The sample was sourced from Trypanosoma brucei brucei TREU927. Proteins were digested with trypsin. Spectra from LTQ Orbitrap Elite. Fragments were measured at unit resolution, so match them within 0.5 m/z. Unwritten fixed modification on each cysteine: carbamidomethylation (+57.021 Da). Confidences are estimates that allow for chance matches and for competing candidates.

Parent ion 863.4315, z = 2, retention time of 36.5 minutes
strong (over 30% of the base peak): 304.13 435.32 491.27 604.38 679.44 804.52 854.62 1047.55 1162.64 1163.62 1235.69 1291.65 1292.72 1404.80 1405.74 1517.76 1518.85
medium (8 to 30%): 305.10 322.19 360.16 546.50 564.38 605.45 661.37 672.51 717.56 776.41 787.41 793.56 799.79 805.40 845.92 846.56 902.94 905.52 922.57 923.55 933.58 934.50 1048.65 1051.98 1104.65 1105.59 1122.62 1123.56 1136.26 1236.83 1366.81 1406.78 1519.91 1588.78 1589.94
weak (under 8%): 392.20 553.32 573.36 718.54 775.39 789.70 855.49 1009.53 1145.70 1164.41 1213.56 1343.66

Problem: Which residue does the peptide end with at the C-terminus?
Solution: R (arginine).

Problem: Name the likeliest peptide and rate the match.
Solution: HALLEDNESLIMNAR
Confidence in the match: 0.99

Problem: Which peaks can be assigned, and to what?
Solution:
322.19 b3
360.16 y3
435.32 b4
491.27 y4
546.50 b5-H2O
564.38 b5
604.38 y5
605.45 y5 iso1
661.37 b6-H2O
679.44 b6
717.56 y6
718.54 y6 iso1
775.39 b7-H2O
776.41 b7-NH3 or b14++
787.41 y7-NH3
793.56 b7
804.52 y7
805.40 y7 iso1
854.62 precursor-H2O++
905.52 b8-NH3
922.57 b8
933.58 y8
934.50 y8 iso1
1009.53 b9
1047.55 y9
1048.65 y9 iso1
1104.65 b10-H2O
1122.62 b10
1123.56 b10 iso1
1145.70 y10-NH3
1162.64 y10
1163.62 y10 iso1
1235.69 b11
1236.83 b11 iso1
1291.65 y11
1292.72 y11 iso1
1366.81 b12
1404.80 y12
1405.74 y12 iso1
1517.76 y13
1518.85 y13 iso1
1588.78 y14
1589.94 y14 iso1

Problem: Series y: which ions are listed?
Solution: y3, y4, y5, y6, y7, y8, y9, y10, y11, y12, y13 and y14.

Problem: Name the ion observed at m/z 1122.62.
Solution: It is b10 at m/z 1122.62: the first 10 residues (HALLEDNESL), charge 1+.